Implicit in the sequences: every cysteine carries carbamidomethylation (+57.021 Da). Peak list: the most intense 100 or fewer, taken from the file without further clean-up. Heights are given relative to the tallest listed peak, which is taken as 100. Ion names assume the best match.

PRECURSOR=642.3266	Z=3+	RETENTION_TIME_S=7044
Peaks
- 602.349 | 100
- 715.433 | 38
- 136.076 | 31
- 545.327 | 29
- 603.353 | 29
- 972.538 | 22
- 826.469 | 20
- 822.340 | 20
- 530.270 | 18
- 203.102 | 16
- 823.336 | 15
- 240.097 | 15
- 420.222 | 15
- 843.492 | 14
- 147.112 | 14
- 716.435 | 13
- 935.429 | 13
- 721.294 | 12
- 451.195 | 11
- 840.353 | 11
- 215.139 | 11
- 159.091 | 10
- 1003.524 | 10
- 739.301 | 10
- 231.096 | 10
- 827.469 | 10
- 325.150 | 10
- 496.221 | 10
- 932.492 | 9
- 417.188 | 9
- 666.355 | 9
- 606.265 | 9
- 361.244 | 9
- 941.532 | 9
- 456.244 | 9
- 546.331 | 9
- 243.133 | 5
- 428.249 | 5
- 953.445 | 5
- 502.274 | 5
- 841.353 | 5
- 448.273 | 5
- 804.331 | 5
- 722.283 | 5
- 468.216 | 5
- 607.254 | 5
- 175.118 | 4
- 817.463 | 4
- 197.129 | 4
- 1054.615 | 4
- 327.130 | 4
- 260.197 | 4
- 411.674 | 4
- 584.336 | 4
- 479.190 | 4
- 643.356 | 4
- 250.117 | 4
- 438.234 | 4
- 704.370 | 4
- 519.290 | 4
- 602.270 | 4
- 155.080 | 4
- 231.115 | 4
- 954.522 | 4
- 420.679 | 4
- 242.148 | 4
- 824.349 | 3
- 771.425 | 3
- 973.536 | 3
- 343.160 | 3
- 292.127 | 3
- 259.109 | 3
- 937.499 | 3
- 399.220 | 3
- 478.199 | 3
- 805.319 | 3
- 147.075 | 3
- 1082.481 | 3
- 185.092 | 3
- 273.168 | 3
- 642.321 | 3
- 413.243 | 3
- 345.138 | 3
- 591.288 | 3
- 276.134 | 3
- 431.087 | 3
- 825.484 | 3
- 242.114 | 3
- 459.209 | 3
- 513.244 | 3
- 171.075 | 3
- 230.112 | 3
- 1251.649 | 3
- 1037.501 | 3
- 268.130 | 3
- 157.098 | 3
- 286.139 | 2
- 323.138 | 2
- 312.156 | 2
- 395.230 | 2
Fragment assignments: 136.076 (Imm-Y) | 147.112 (y1+) | 155.080 (int. GP) | 157.098 (int. PS-CO) | 185.092 (int. PS) | 197.129 (int. TL-H2O) | 215.139 (int. TL) | 242.114 (int. GPS) | 242.148 (int. QL) | 243.133 (int. LE) | 259.109 (b2-NH3+) | 260.197 (y2+) | 268.130 (int. PST-H2O) | 273.168 (y5++) | 276.134 (b2+) | 286.139 (int. PST) | 292.127 (int. YQ) | 327.130 (int. QDT-H2O) | 343.160 (int. GPST) | 345.138 (int. QDT) | 361.244 (y3+) | 413.243 (y8-H2O++) | 448.273 (y4+) | 459.209 (int. DTLE) | 479.190 (b4-NH3+) | 496.221 (b4+) | 545.327 (y5+) | 546.331 (y5+ isotope) | 584.336 (y6-H2O+) | 602.349 (y6+) | 603.353 (y6+ isotope) | 606.265 (b5-H2O+) | 607.254 (b5-NH3+) | 642.321 (parent+++) | 715.433 (y7+) | 716.435 (y7+ isotope) | 721.294 (b6-H2O+) | 722.283 (b6-NH3+) | 739.301 (b6+) | 822.340 (b7-H2O+) | 823.336 (b7-H2O+ isotope) | 825.484 (y8-H2O+) | 826.469 (y8-NH3+) | 827.469 (y8-NH3+ isotope) | 840.353 (b7+) | 841.353 (b7+ isotope) | 843.492 (y8+) | 935.429 (b8-H2O+) | 953.445 (b8+) | 954.522 (y9-H2O+) | 972.538 (y9+) | 973.536 (y9+ isotope) | 1082.481 (b9+)
Likeliest peptide: QFGYQDTLEQLGPSTIK
Match probability: 99%
PTMs: none
Elemental formula: C86H133N21O29
Monoisotopic mass: 1923.9578 Da
Error: +0.1 ppm
Intensity explained: 67%
Bond coverage: 13 of 16
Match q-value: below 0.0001
Protein: Zinc finger and SCAN domain-containing protein 21 (Zscan21, Q07231)
Protein positions: 88-104
Taxon: Mus musculus

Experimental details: The sample was sourced from Mus musculus. The sample: strain: Pkd1 flox/flox; Pax8rtTA; TetOCre; material: primary kidney cell culture; extract: anti-Anks3 immunoprecipitate, 75 kDa gel band. Enzyme used for proteolysis: trypsin. Instrument for these spectra: Q Exactive Plus.